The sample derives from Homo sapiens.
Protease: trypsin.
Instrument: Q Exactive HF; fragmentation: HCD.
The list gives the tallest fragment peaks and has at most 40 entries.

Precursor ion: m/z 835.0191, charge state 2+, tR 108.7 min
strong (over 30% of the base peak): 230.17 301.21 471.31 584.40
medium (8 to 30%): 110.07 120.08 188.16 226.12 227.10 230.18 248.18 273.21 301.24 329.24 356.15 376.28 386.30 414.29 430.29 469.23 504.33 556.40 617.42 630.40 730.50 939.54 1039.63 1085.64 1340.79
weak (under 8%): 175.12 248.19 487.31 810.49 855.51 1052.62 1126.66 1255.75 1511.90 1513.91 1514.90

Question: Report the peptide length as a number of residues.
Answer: It has 11 residues.

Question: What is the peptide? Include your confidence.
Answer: (tmt)-AIGLPEELIQK(tmt)
Confidence: near certain

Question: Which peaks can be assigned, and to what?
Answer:
376.28,y1
504.33,y2
617.42,y3
730.50,y4
1085.64,y7
1255.75,y9
301.21,b1
414.29,b2
471.31,b3
584.40,b4
810.49,b6
939.54,b7
1052.62,b8
487.31,y2-NH3
273.21,a1
386.30,a2
556.40,a4
227.10,internal PE
356.15,internal PEE
469.23,internal LPEE
230.17,cleaved tag

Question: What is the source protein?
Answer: Fatty acid-binding protein, liver (FABP1, P07148), residues 21 to 31.

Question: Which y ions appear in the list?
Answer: y1, y2, y3, y4, y7 and y9.